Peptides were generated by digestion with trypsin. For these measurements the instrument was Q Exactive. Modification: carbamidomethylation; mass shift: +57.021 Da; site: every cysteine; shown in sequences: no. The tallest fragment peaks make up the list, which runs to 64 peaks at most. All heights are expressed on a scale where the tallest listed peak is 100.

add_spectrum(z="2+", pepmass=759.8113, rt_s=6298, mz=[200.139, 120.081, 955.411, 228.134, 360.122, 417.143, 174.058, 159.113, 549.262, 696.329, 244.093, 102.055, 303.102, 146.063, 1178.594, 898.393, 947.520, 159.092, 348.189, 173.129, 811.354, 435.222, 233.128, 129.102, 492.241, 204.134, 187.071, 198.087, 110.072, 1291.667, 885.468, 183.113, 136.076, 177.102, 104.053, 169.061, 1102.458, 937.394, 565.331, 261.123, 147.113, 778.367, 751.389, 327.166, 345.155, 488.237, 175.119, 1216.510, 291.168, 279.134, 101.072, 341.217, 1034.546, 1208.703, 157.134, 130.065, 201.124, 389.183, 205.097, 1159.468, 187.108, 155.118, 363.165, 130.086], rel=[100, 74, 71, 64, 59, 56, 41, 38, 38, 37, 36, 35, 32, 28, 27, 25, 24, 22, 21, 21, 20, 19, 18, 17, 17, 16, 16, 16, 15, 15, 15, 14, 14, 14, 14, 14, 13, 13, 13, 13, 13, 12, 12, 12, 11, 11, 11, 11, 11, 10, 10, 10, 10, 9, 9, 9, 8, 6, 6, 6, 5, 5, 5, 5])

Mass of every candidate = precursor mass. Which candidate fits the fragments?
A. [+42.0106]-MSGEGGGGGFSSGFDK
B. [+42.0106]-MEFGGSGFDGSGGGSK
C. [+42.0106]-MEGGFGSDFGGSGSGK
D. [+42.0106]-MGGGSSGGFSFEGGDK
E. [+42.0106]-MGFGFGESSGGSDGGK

Choice C, [+42.0106]-MEGGFGSDFGGSGSGK.

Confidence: secure
Annotation: [(147.113, "y1"), (204.134, "y2"), (291.168, "y3"), (348.189, "y4"), (435.222, "y5"), (492.241, "y6"), (549.262, "y7"), (696.329, "y8"), (811.354, "y9"), (898.393, "y10"), (955.411, "y11"), (1216.510, "y14"), (174.058, "b1"), (303.102, "b2"), (360.122, "b3"), (417.143, "b4"), (129.102, "y1-H2O"), (130.086, "y1-NH3"), (187.108, "y2-NH3"), (937.394, "y11-H2O"), (146.063, "a1"), (169.061, "internal EG-H2O"), (177.102, "internal GF-CO"), (187.071, "internal EG"), (205.097, "internal GF"), (244.093, "internal EGG"), (102.055, "Imm-E"), (104.053, "Imm-M"), (120.081, "Imm-F")]